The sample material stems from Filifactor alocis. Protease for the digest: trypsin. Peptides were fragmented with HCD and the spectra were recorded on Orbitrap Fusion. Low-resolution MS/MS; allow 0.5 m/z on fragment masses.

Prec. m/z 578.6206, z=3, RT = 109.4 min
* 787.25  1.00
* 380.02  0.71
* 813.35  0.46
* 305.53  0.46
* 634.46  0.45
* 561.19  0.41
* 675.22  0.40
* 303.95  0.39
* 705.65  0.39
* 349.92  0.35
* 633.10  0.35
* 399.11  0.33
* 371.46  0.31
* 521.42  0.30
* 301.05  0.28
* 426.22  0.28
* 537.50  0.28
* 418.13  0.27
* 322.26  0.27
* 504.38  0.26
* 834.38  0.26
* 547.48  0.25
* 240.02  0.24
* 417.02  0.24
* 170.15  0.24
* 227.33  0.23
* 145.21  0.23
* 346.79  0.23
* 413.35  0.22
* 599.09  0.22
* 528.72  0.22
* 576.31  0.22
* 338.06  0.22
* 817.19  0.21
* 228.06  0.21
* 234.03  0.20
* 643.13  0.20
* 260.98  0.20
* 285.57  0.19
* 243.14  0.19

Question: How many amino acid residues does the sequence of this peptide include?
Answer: Residues: 14.

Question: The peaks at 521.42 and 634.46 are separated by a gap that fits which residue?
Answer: The gap amounts to 113.04; the matching residue is leucine or isoleucine (L/I) at residue mass 113.08.

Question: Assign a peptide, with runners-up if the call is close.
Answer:
1) (ac)-M(ox)NIEQILEAIENMK, probability 0.98

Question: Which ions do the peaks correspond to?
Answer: 303.95 = b(2); 399.11 = b(3)-18; 417.02 = b(3); 418.13 = y(7)^2+; 521.42 = y(4); 634.46 = y(5); 787.25 = b(6); 834.38 = y(7)

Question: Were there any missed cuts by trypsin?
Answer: No missed cleavages.

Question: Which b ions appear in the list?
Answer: b2, b3 and b6.

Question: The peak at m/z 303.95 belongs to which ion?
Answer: m/z 303.95 represents b(2), namely the first 2 residues (MN), charge 1+.

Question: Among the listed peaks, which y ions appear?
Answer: y4, y5 and y7.